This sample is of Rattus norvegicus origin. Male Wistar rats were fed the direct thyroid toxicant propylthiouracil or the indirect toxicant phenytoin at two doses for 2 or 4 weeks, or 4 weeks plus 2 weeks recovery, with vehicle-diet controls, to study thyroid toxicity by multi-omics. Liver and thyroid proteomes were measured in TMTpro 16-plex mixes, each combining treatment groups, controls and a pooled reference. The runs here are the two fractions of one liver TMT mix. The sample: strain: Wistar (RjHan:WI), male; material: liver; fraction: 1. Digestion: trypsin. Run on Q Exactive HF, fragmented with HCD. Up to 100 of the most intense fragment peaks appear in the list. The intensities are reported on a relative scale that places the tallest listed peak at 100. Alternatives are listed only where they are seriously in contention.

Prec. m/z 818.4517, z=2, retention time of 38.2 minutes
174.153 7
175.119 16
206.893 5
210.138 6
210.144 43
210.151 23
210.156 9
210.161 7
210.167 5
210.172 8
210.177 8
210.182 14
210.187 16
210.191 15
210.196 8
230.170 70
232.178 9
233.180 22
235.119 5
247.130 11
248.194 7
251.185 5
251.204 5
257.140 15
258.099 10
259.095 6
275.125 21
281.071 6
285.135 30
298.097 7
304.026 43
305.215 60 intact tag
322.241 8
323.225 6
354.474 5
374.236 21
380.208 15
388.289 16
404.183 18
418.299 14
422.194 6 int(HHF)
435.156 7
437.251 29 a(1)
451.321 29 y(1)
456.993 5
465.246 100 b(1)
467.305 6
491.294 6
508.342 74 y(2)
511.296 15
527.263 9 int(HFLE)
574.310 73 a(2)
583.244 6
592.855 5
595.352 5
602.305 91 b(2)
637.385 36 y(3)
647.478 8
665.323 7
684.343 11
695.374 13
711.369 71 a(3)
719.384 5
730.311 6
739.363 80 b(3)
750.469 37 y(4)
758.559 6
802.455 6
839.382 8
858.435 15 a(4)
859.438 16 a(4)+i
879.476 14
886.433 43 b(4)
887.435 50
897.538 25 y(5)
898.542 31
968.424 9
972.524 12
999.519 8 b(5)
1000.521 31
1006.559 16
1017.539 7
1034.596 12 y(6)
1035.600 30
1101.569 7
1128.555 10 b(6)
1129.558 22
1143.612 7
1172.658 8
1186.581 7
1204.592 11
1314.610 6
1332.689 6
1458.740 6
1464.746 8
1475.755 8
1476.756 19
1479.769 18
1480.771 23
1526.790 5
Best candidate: [TMTpro]-C[Carbamidomethyl]HHFLEGK[TMTpro] 0.99
PTMs: a TMTpro tag on the N-terminus, carbamidomethylation on C1 and a TMTpro tag on K8 | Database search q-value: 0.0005 | Species: Rattus norvegicus | Peptide ends: one end was not made by the enzyme | Order taken from the database: none